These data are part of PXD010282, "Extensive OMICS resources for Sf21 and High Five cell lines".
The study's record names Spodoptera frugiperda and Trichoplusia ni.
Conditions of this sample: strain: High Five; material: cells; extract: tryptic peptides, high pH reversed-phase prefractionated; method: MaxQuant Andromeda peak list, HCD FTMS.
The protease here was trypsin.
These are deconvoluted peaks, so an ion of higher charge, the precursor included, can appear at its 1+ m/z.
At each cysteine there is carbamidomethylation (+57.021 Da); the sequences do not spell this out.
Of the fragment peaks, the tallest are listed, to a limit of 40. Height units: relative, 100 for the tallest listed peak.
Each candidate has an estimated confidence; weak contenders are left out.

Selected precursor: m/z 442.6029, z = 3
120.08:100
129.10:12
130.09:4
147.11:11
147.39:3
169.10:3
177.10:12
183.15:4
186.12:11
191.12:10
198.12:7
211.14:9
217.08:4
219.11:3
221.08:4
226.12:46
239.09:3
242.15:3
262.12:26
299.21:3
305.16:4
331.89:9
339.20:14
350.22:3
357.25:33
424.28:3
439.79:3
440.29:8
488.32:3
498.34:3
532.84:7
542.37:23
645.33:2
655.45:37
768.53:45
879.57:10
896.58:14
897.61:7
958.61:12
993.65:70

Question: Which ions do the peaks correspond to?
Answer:
147.11  y1+
357.25  y3+
542.37  y5+
655.45  y6+
768.53  y7+
993.65  y9+
532.84  y10++
262.12  b3+
129.10  y1-H2O+
130.09  y1-NH3+
879.57  y8-NH3+
440.29  y8-NH3++
169.10  int AP
183.15  int PI-CO
186.12  int GK
191.12  int FA-CO
198.12  int PQ-CO
211.14  int PI
219.11  int FA
226.12  int PQ
242.15  int QI
299.21  int IGK
339.20  int PQI
120.08  immonium F

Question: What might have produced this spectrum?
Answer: GGFAPQIIGKPIK (confidence 0.99)

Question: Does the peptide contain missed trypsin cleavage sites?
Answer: None were missed.